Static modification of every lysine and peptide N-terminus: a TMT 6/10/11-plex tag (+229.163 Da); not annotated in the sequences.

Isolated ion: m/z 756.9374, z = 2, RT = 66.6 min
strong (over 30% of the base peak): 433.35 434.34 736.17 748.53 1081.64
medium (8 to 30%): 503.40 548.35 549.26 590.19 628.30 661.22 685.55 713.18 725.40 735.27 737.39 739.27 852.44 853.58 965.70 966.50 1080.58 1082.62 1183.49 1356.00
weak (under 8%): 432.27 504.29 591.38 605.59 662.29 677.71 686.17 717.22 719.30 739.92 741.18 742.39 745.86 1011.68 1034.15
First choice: TTASYVIN[Deamidated]GK (prob. 99%)
Modifications: deamidation on N8
Molecular formula: C62[13C]8H115N13[15N]2O21
Monoisotopic mass: 1511.8601 Da
Mass error: +0.1 ppm
Peak annotations:
- b2, 432.27
- y2, 433.35
- y2 isotope, 434.34
- b3, 503.40
- y3, 548.35
- a5, 725.40
- y5-H2O, 742.39
- b6, 852.44
- b7, 965.70
- b8, 1080.58
- y8, 1081.64
- y8 isotope, 1082.62

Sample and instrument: The peptides come from proteins digested with trypsin. Instrument = Orbitrap Fusion Lumos; fragmentation = CID. Fragment m/z values are accurate only to about 0.5.